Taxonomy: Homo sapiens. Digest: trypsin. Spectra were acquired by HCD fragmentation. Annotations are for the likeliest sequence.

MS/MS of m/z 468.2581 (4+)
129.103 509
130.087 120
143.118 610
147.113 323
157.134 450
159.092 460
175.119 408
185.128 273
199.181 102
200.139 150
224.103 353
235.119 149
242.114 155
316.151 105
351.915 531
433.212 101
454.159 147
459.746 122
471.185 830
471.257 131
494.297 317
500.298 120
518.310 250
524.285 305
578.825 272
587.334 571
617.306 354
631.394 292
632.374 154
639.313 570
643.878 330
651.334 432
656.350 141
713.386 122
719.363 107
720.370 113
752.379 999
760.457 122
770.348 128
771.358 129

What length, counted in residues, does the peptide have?
15 amino acid residues.

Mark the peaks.
147.11 [y1] | 760.46 [y6] | 494.30 [y8++] | 587.33 [y9++] | 643.88 [y10++] | 242.11 [b2] | 471.19 [b4] | 129.10 [y1-H2O] | 130.09 [y1-NH3] | 578.83 [y9-NH3++] | 224.10 [b2-H2O] | 454.16 [b4-NH3] | 471.26 [int. NIKD] | 159.09 [imm. W]

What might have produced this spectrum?
[Acetyl]-AQNDLIWNIKDELKK
Certainty: 0.99

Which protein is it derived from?
Poly [ADP-ribose] polymerase 1 (PARP1, P09874), residues 240 to 254.

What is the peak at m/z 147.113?
m/z 147.113 is assigned as y1, that is, the last residue (K), charge 1+.